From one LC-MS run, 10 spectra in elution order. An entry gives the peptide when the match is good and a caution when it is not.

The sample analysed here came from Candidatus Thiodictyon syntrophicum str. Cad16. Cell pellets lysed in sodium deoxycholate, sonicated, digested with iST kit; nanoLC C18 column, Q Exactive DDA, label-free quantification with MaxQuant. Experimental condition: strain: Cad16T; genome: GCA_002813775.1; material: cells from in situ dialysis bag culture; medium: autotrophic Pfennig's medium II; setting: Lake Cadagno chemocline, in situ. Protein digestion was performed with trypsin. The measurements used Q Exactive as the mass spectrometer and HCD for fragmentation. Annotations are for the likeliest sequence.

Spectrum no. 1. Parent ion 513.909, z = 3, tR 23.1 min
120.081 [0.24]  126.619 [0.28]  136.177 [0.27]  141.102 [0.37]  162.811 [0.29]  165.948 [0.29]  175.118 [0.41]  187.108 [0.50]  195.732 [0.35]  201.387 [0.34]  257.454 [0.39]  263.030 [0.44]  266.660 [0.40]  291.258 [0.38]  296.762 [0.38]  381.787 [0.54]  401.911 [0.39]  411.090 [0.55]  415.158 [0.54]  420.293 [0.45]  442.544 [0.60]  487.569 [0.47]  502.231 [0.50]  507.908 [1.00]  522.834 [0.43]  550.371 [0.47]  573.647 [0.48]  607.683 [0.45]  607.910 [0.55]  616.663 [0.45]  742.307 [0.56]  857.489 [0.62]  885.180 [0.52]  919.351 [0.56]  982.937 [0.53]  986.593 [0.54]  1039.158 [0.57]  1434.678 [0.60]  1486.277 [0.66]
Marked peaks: none
ID: no confident match
Neutral mass: 1538.705 Da

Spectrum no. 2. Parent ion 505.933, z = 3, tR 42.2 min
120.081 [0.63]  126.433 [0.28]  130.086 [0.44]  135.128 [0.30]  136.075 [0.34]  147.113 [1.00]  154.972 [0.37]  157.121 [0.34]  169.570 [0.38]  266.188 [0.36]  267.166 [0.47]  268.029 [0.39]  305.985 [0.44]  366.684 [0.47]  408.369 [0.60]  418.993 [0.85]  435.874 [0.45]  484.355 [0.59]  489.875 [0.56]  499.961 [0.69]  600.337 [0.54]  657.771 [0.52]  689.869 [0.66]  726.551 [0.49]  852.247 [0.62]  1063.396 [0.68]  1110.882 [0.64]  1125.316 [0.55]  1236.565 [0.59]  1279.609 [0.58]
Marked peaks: none
ID: unassigned
Neutral mass: 1514.777 Da

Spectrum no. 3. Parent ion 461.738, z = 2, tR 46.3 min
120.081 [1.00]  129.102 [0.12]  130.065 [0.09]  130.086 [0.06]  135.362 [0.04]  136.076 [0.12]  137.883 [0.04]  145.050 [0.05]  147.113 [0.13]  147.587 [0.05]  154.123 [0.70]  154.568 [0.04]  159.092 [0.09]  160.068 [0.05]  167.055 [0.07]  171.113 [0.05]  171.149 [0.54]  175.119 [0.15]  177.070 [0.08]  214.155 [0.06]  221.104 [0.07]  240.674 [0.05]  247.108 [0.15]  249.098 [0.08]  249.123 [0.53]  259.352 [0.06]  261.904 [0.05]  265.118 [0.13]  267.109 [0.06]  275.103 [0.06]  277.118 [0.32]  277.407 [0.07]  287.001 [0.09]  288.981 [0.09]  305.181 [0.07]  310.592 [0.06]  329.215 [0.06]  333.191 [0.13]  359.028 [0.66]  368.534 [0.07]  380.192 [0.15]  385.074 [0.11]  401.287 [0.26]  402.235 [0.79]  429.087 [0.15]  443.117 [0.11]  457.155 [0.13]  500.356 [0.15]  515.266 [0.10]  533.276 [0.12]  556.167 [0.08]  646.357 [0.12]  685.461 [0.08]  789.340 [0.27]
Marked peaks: 120.08 [imm(F)], 402.24 [y4], 249.12 [a2], 277.12 [b2], 147.11 [y1], 646.36 [y6], 129.10 [y1-H2O], 533.28 [y5], 515.27 [y5-H2O], 305.18 [y3], 130.09 [y1-NH3]
ID: FEIMPGTK
ID confidence: fairly confident
Modifications: none
Bonds covered: 5 of 7
Protein match: Metallo-beta-lactamase domain-containing protein (THSYN_06260, A0A2K8UGS1)
Location: 650-657
Neutral mass: 921.461 Da
Residues whose order the peaks leave open: F1-E2, G6-T7

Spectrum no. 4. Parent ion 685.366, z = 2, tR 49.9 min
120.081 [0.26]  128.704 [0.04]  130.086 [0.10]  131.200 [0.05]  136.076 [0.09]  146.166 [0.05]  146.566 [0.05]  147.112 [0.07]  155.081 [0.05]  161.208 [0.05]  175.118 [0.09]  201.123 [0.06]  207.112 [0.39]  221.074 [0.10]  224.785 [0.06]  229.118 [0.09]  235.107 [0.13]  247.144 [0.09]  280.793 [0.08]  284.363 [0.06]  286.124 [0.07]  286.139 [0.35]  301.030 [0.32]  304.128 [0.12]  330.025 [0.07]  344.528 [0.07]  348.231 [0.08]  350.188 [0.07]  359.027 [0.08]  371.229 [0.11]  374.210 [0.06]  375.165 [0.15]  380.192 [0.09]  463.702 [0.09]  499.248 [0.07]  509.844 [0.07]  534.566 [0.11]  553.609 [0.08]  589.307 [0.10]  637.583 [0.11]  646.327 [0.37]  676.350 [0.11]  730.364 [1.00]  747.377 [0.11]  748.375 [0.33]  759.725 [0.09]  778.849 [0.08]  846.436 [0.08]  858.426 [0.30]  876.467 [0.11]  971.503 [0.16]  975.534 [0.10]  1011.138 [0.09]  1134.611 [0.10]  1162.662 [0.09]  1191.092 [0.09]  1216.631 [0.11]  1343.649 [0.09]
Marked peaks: 730.36 [y7], 286.14 [b3], 858.43 [y8], 971.50 [y9], 175.12 [y1], 229.12 [b2], 201.12 [a2]
ID: VEGLLQPGAQMAR
ID confidence: fairly confident
Modifications: none
Bonds covered: 6 of 12
Protein match: DNA gyrase subunit B (gyrB, A0A2K8U1Q8)
Location: 696-708
Neutral mass: 1368.717 Da
Residues whose order the peaks leave open: V1-E2, P7-A12

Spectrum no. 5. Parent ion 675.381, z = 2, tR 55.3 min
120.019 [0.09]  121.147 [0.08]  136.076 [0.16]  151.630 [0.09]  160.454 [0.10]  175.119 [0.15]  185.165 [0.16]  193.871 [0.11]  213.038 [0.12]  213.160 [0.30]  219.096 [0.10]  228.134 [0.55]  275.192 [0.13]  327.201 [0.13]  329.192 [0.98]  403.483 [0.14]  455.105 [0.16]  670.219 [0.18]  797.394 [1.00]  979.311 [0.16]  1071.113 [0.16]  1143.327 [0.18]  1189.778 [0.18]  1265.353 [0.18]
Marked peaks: 797.39 [y8], 329.19 [y3], 228.13 [int(VQ)], 213.16 [b2], 185.17 [a2], 175.12 [y1], 327.20 [int(VVQ)]
ID: IVVQLPGAQDPGR
ID confidence: leaning
Neutral mass: 1348.747 Da

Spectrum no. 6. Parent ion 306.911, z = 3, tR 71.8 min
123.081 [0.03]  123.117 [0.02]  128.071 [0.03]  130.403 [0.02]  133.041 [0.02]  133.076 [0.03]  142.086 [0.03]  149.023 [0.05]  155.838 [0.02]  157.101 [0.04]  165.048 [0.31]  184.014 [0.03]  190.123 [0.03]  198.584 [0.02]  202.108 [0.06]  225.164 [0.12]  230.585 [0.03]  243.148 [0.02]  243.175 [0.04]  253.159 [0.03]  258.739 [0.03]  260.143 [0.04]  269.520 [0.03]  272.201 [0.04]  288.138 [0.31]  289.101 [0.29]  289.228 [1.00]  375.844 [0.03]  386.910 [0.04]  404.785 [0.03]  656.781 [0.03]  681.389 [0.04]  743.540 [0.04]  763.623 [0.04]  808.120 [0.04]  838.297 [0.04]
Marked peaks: none
ID: none found
Neutral mass: 917.711 Da

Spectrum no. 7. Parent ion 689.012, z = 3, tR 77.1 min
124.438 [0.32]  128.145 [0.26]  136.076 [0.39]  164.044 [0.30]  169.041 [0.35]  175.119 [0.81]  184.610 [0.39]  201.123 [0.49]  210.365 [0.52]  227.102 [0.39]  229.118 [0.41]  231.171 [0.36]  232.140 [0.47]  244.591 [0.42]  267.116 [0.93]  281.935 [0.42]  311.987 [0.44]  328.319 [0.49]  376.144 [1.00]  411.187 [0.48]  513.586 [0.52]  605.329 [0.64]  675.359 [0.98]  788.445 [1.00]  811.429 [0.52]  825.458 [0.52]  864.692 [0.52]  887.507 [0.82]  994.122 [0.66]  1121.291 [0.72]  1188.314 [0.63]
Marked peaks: none
ID: unassigned
Neutral mass: 2064.014 Da

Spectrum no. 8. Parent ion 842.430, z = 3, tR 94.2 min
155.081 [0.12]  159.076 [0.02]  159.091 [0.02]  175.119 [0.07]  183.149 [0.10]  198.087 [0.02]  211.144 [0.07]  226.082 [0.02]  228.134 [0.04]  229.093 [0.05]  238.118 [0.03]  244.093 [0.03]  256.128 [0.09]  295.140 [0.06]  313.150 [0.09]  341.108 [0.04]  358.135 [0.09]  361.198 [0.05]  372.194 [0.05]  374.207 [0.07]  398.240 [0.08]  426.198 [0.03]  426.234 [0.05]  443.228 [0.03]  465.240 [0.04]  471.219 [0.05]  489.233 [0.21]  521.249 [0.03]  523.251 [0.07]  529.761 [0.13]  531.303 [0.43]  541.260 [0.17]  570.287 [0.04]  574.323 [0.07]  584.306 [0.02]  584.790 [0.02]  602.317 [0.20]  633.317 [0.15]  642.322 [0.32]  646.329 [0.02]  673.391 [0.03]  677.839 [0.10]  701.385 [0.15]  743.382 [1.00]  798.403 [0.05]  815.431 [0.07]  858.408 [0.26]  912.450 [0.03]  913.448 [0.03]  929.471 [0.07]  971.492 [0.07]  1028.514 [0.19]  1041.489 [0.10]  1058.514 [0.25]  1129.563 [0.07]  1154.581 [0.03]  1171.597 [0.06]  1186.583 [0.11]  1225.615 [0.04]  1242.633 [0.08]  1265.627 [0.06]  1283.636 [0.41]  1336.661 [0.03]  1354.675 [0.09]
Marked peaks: none
ID: unassigned
Neutral mass: 2524.268 Da

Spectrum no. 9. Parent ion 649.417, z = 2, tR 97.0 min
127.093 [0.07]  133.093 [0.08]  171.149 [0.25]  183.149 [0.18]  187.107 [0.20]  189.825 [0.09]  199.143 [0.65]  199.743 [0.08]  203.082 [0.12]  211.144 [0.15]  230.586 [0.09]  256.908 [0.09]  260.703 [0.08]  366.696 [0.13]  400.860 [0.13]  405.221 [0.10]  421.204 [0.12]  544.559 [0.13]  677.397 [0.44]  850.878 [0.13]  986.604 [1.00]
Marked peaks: 986.60 [y8], 199.14 [b2], 677.40 [y5], 171.15 [a2], 183.15 [int(LP-CO)], 211.14 [int(LP)]
ID: VVLPLVFELLR
ID confidence: leaning
Neutral mass: 1296.819 Da

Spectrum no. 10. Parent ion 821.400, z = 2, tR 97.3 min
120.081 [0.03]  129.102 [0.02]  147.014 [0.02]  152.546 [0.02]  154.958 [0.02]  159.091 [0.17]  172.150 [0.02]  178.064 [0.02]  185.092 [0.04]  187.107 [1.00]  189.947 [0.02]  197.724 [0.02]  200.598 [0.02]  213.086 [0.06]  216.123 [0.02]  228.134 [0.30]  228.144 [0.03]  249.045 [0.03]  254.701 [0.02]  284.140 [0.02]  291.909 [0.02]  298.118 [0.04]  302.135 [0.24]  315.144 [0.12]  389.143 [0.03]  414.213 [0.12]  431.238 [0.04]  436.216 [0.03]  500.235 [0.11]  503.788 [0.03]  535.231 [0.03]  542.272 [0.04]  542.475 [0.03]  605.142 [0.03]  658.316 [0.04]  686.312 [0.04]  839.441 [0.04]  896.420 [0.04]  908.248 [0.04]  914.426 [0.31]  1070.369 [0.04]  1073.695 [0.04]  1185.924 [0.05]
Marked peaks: none
ID: no peptide assigned
Neutral mass: 1640.785 Da